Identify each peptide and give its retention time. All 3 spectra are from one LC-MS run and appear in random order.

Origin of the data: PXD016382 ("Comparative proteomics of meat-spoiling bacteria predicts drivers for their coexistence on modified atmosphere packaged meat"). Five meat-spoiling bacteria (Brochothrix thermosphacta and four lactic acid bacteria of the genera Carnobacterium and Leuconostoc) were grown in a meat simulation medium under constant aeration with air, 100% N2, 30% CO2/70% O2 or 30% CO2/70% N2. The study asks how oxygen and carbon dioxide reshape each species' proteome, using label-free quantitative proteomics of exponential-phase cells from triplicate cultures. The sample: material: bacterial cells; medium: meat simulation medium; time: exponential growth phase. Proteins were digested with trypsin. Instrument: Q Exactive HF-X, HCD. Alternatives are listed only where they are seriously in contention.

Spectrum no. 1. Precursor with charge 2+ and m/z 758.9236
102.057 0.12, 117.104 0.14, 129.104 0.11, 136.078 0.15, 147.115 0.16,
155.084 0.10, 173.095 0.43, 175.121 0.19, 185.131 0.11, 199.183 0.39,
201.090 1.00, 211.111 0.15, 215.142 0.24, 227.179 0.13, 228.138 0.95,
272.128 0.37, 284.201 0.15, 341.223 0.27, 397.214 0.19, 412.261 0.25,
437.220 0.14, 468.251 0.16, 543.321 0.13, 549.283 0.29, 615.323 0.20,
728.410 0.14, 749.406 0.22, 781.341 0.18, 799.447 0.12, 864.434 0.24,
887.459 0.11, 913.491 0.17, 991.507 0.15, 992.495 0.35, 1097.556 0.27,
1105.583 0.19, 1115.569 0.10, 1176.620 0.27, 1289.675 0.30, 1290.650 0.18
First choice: VQIAIQN(+0.98)QAIFDR
Est. probability: 99%
Explained peaks: 175.121 (y1), 211.111 (b2-NH3), 228.138 (b2), 341.223 (b3), 412.261 (b4), 437.220 (y3), 749.406 (y6), 864.434 (y7), 992.495 (y8), 1105.583 (y9), 1176.620 (y10)
Eluted at 51.3 min

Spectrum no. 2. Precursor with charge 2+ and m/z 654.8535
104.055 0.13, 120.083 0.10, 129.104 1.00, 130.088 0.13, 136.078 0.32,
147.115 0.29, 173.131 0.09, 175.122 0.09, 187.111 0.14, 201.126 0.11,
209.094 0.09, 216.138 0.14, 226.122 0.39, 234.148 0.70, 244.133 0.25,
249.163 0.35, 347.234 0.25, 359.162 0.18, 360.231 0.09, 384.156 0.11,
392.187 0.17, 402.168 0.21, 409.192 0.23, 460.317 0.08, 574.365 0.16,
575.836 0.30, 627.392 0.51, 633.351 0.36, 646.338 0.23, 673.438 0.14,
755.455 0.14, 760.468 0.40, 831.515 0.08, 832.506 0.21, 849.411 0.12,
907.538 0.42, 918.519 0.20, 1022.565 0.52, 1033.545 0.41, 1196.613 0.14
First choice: (+43.01)-DKDFSVNIISK
Est. probability: 90%
Explained peaks: 120.083 (imm F), 129.104 (y1-H2O), 130.088 (y1-NH3), 147.115 (y1), 173.131 (IS-CO internal), 187.111 (SV internal), 201.126 (IS internal), 216.138 (y2-H2O), 234.148 (y2), 244.133 (KD internal), 347.234 (y3), 384.156 (b3-H2O), 402.168 (b3), 460.317 (y4), 574.365 (y5), 575.836 (y10²⁺), 646.338 (p-NH3²⁺), 673.438 (y6), 760.468 (y7), 907.538 (y8), 1022.565 (y9)
Eluted at 47.6 min

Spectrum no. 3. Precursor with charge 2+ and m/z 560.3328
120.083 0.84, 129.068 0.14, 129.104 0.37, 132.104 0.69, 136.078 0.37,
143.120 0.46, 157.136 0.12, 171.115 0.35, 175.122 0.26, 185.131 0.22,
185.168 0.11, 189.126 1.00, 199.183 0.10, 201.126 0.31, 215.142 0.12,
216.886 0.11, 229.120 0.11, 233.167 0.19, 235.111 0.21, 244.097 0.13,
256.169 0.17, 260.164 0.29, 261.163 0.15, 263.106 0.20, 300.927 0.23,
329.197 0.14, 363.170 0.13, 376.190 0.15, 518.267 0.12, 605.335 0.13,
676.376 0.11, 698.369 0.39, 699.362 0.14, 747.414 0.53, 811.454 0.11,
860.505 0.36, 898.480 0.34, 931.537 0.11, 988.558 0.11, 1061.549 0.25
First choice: TKDFIAALAGL
Est. probability: 98%
Explained peaks: 120.083 (imm F), 132.104 (y1), 171.115 (y2-H2O), 189.126 (y2), 256.169 (IAA internal), 260.164 (y3), 376.190 (DFI internal), 605.335 (b5), 676.376 (b6), 747.414 (b7), 860.505 (b8), 931.537 (b9), 988.558 (b10)
Eluted at 62.5 min